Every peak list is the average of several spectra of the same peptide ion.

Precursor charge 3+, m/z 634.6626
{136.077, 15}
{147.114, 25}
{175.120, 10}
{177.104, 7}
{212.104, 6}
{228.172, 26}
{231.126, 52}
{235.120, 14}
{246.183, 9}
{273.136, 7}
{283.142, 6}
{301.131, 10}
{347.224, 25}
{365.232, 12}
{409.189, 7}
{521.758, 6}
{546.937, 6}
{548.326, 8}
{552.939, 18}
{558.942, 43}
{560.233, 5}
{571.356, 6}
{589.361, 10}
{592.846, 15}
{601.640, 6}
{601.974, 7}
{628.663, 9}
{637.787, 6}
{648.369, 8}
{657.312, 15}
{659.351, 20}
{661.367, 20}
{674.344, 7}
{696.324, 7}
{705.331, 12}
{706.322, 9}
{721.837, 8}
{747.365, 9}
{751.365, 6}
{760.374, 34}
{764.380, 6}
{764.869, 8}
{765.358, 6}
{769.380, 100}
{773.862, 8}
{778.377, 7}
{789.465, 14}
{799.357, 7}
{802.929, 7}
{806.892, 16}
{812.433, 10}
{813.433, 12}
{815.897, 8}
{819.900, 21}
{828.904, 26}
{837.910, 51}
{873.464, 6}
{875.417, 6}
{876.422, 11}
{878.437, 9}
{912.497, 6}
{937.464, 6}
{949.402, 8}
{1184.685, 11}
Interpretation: VKHPSEIVNVGDEITVK + a potassium ion in place of a proton (+37.956 Da) (site open), 0.99
Matched peaks:
{136.077, 15} "n/a"
{147.114, 25} "y(1)"
{175.120, 10} "n/a"
{177.104, 7} "n/a"
{212.104, 6} "n/a"
{228.172, 26} "b(2)"
{231.126, 52} "n/a"
{235.120, 14} "HP internal"
{246.183, 9} "y(2)"
{273.136, 7} "n/a"
{283.142, 6} "n/a"
{301.131, 10} "n/a"
{347.224, 25} "y(3)"
{365.232, 12} "b(3)"
{409.189, 7} "n/a"
{521.758, 6} "b(9)(2+)"
{546.937, 6} "n/a"
{548.326, 8} "n/a"
{552.939, 18} "n/a"
{558.942, 43} "y(15)(3+)"
{560.233, 5} "n/a"
{571.356, 6} "y(5)-18"
{589.361, 10} "y(5)"
{592.846, 15} "n/a"
{601.640, 6} "y(16)(3+)"
{601.974, 7} "y(16)(3+) M+1"
{628.663, 9} "parent-18(3+)"
{637.787, 6} "n/a"
{648.369, 8} "n/a"
{657.312, 15} "b(12)(2+)"
{659.351, 20} "n/a"
{661.367, 20} "n/a"
{674.344, 7} "n/a"
{696.324, 7} "n/a"
{705.331, 12} "n/a"
{706.322, 9} "n/a"
{721.837, 8} "b(13)(2+)"
{747.365, 9} "n/a"
{751.365, 6} "n/a"
{760.374, 34} "y(14)-18(2+)"
{764.380, 6} "n/a"
{764.869, 8} "n/a"
{765.358, 6} "n/a"
{769.380, 100} "y(14)(2+)"
{773.862, 8} "n/a"
{778.377, 7} "b(14)(2+)"
{789.465, 14} "n/a"
{799.357, 7} "n/a"
{802.929, 7} "n/a"
{806.892, 16} "n/a"
{812.433, 10} "n/a"
{813.433, 12} "n/a"
{815.897, 8} "n/a"
{819.900, 21} "b(15)-18(2+)"
{828.904, 26} "b(15)(2+)"
{837.910, 51} "y(15)(2+)"
{873.464, 6} "n/a"
{875.417, 6} "n/a"
{876.422, 11} "n/a"
{878.437, 9} "b(16)(2+)"
{912.497, 6} "n/a"
{937.464, 6} "n/a"
{949.402, 8} "n/a"
{1184.685, 11} "n/a"

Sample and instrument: In terms of species, the sample is from Escherichia coli. Fragmentation method: HCD.